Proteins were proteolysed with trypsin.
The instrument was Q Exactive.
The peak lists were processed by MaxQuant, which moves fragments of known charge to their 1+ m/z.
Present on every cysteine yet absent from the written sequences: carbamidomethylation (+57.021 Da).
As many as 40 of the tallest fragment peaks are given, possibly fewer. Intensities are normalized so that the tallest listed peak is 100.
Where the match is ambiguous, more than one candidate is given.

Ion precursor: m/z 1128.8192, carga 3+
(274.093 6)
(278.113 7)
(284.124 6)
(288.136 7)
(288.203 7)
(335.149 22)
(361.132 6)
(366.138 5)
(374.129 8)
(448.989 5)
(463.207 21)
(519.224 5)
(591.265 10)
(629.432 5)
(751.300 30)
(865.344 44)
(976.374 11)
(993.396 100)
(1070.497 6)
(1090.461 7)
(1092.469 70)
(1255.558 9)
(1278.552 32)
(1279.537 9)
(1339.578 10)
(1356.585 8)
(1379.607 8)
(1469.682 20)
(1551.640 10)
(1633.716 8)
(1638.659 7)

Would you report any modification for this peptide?
Affirmative: deamidation on N9.

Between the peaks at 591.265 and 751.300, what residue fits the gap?
The gap amounts to 160.035; the matching residue is cysteine (C) with carbamidomethylation at residue mass 160.031.

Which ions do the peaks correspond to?
y_2: 335.15
y_3: 463.21
y_4: 591.27
y_5: 751.30
y_6: 865.34
y_7: 993.40
y_8: 1092.47
y_9: 1278.55
y_10: 1379.61
y_12: 1551.64
y_13: 1638.66
b_11: 1255.56
b_12: 1356.59
b_13: 1469.68
y_7-NH3: 976.37
b_12-NH3: 1339.58
internal YN: 278.11
internal TW: 288.14
internal NSGD: 374.13

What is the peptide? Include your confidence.
LSSQCLHQN[Deamidated]GETLYNSGDTWVQNCQQCR, 85% / LSSQ[Deamidated]CLHQNGETLYNSGDTWVQNCQQCR, 5% / LSSQCLHQ[Deamidated]NGETLYNSGDTWVQNCQQCR, 5%
The peaks do not settle the modification site.

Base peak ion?
Assignment for m/z 993.396: y_7, i.e. the last 7 residues (QNCQQCR), charge 1+.

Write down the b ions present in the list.
b11, b12 and b13.

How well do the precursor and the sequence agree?
By calculation the m/z is 1128.8191, which means an error of +0.1 ppm.

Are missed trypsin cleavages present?
Zero.